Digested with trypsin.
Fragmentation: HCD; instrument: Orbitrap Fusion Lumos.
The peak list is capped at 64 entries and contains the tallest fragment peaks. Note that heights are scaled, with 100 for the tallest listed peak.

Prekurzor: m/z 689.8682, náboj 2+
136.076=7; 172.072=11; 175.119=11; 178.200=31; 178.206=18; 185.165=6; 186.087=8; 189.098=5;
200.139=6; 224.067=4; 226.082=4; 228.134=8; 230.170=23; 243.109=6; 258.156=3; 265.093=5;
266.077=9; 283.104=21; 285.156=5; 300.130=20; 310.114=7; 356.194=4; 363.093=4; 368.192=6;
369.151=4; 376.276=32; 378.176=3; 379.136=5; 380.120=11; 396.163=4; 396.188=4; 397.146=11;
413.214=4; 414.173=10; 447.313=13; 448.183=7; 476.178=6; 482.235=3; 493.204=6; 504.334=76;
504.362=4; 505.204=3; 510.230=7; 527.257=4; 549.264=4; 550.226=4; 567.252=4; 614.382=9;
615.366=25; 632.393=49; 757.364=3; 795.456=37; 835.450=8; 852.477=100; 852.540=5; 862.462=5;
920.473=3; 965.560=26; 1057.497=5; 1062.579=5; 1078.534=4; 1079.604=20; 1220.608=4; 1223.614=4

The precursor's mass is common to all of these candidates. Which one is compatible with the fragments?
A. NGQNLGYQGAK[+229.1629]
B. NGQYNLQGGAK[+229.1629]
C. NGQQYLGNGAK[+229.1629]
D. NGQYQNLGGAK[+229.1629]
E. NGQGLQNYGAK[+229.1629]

A - NGQNLGYQGAK[+229.1629].

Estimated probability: 99%
Peak annotations: y6 852.477; y3 504.334; y4 632.393; y5 795.456; y1 376.276; y7 965.560; y4-NH3 615.366; tag ion 230.170; b3-NH3 283.104; y8 1079.604; b3 300.130; y2 447.313; b2 172.072; b4-NH3 397.146; b4 414.173; y4-H2O 614.382; internal NL 228.134; y6-NH3 835.450; internal GQ 186.087; Imm-Y 136.076; b5-NH3 510.230; internal NL-CO 200.139; internal QN 243.109; y8-NH3 1062.579; internal NLG 285.156; b4-H2O 396.163; internal QNL 356.194; b6-NH3 567.252; b5 527.257; internal GQNL 413.214